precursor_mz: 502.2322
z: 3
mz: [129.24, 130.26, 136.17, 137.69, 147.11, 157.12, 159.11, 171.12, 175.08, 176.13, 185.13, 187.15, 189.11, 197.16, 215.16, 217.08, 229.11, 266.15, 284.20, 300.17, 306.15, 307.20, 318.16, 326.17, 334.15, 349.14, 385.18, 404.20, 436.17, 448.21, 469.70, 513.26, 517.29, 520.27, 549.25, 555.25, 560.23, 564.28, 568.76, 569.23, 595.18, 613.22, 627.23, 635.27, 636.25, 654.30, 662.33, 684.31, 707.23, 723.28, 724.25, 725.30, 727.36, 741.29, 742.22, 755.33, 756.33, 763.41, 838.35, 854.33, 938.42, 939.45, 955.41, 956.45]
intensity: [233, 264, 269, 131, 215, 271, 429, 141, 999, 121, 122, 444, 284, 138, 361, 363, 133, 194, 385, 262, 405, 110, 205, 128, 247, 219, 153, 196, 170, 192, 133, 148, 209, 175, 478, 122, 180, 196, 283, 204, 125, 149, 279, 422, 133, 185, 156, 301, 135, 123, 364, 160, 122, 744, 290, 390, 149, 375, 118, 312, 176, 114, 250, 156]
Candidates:
- FWSETLNNNDHK (0.99)
Calculated mass: 1503.6743 Da; Explained intensity: 28%; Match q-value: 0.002; Species: Trichodesmium erythraeum; Precursor neutral mass: 1503.675 Da; Order not fixed by the main ion series: F1-W2, S3-E4, N9-D10
Explained peaks: 147.11 -> y1; 159.11 -> imm. W; 266.15 -> y2-H2O; 284.20 -> y2; 306.15 -> a2; 334.15 -> b2; 513.26 -> y4; 627.23 -> y5; 741.29 -> y6; 742.22 -> y6 iso1; 854.33 -> y7; 938.42 -> y8-NH3; 939.45 -> y8-NH3 iso1; 955.41 -> y8; 956.45 -> y8 iso1

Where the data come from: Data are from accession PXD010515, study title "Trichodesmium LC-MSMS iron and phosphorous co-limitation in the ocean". Species sampled: Trichodesmium erythraeum IMS101. Recorded for this sample: strain: IMS101. Protein digestion was performed with trypsin. Spectra from Orbitrap Fusion. Fragment masses are of low resolution, good to about 0.5 m/z.